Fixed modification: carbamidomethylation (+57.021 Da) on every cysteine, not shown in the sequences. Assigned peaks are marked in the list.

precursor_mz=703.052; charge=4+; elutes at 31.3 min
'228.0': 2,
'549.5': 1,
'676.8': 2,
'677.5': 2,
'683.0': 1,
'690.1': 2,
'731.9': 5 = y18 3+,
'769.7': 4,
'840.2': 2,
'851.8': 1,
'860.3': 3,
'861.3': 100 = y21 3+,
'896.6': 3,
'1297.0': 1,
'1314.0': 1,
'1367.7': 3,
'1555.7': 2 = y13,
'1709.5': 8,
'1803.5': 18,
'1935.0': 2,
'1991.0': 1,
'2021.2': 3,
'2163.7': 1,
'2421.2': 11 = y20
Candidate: NICDISCDKFLDDDLTDDKM[Oxidation]CAK with an M+1 precursor
Match confidence: strong, 85%
Other contenders: N[Deamidated]ICDISCDKFLDDDLTDDKM[Oxidation]CAK (very weak, 5%)
The 1 Da shift has two readings: isotope or deamidation.
PTMs: oxidation on M20 | Elemental formula: C113H182N30O45S4 | Theoretical neutral mass: 2807.1758 Da | Residues whose order the peaks leave open: N1-I2, D4-I5, S6-F10, L11-K23

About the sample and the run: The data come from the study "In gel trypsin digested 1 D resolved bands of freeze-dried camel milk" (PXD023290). Derived from Camelus dromedarius. Sample details: material: milk powder; treatment: freeze drying; extract: soluble protein fraction, in-gel trypsin digest. Enzyme used for proteolysis: trypsin. Acquisition was done on LTQ Orbitrap XL. MS2 resolution: low (0.5 m/z tolerance).